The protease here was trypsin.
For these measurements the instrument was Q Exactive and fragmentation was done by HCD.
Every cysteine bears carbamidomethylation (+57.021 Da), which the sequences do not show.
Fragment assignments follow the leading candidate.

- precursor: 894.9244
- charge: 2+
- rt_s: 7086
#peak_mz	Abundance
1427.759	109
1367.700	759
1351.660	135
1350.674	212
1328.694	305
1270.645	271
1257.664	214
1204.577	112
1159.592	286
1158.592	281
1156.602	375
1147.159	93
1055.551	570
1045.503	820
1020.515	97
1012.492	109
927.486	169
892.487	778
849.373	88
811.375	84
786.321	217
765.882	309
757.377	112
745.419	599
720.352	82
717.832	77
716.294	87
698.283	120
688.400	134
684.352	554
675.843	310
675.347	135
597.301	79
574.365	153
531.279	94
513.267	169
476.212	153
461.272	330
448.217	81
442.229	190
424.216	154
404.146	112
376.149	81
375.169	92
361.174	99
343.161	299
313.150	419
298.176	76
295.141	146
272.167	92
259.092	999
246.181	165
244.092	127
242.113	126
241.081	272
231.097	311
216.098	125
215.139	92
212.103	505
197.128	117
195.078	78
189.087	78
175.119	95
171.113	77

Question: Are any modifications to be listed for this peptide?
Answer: No reportable modification.

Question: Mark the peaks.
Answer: 212.103 -> int PN, 216.098 -> int NT, 231.097 -> a2, 241.081 -> b2-H2O, 246.181 -> y2, 259.092 -> b2, 295.141 -> int PNT-H2O, 313.150 -> int PNT, 375.169 -> int YPN, 404.146 -> b3-H2O, 461.272 -> y4, 476.212 -> int YPNT, 675.347 -> y12-H2O^2, 675.843 -> y12-NH3^2, 684.352 -> y12^2, 688.400 -> y6, 716.294 -> b6-H2O, 745.419 -> y7, 757.377 -> y13-NH3^2, 765.882 -> y13^2, 892.487 -> y8, 1055.551 -> y9, 1156.602 -> y10, 1270.645 -> y11, 1350.674 -> y12-NH3, 1367.700 -> y12

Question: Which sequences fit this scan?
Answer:
#1 EEYPNTYFGNLSQVK (confidence 0.99)

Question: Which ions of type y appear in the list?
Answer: y2, y4, y6, y7, y8, y9, y10, y11, y12 and y13.

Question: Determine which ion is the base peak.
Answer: m/z 259.092 is due to b2, that is, the first 2 residues (EE), charge 1+.

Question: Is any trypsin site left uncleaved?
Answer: None were missed.